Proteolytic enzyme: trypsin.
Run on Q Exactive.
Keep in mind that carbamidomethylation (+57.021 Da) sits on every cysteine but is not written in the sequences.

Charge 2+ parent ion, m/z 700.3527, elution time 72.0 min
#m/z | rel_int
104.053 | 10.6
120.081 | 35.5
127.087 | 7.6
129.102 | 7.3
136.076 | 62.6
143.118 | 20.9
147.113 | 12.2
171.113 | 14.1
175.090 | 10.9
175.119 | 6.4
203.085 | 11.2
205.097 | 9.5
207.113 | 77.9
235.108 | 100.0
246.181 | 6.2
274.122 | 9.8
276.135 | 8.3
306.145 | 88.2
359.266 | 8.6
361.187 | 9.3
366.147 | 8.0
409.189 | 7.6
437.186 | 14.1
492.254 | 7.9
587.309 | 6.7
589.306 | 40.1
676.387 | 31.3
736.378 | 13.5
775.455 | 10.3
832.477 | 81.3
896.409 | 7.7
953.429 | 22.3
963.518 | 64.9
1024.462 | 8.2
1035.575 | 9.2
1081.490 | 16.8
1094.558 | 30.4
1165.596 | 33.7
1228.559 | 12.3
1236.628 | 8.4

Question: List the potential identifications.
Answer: YAAMMGVSTELVK
Reliability: secure

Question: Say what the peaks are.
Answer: 104.053 -> M immonium | 129.102 -> y1-H2O | 136.076 -> Y immonium | 147.113 -> y1 | 175.090 -> internal AM-CO | 203.085 -> internal AM | 207.113 -> a2 | 235.108 -> b2 | 246.181 -> y2 | 274.122 -> internal AAM | 306.145 -> b3 | 359.266 -> y3 | 409.189 -> a4 | 437.186 -> b4 | 676.387 -> y6 | 775.455 -> y7 | 832.477 -> y8 | 963.518 -> y9 | 1094.558 -> y10 | 1165.596 -> y11 | 1236.628 -> y12

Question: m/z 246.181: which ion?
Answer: m/z: 246.181 | Ion: y2 | Description: the last 2 residues (VK), charge 1+

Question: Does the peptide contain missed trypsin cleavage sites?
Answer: No, none.